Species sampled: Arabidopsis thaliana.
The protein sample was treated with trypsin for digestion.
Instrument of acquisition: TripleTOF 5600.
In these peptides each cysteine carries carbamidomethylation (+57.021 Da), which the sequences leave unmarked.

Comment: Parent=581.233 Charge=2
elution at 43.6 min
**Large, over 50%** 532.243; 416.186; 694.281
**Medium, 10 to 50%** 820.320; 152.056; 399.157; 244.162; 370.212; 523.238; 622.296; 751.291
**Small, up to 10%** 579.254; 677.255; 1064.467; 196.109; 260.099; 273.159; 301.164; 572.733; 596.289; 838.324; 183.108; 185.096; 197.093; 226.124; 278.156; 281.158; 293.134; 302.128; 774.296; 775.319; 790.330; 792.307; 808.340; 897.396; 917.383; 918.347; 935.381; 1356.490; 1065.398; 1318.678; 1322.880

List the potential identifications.
  RGSDYDGS[Phospho]PK, near certain

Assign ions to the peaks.
244.162,y(2)
301.164,b(3)
416.186,b(4)
579.254,b(5)
694.281,b(6)
751.291,b(7)
370.212,y(4)-98
399.157,b(4)-17
677.255,b(6)-17
820.320,b(8)-98
917.383,b(9)-98
532.243,precursor-98(2+)

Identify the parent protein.
Serine/arginine-rich splicing factor RS2Z32 (RS2Z32, Q9FYB7), residues 228 to 237; the same sequence is also encoded elsewhere (other genes: 2).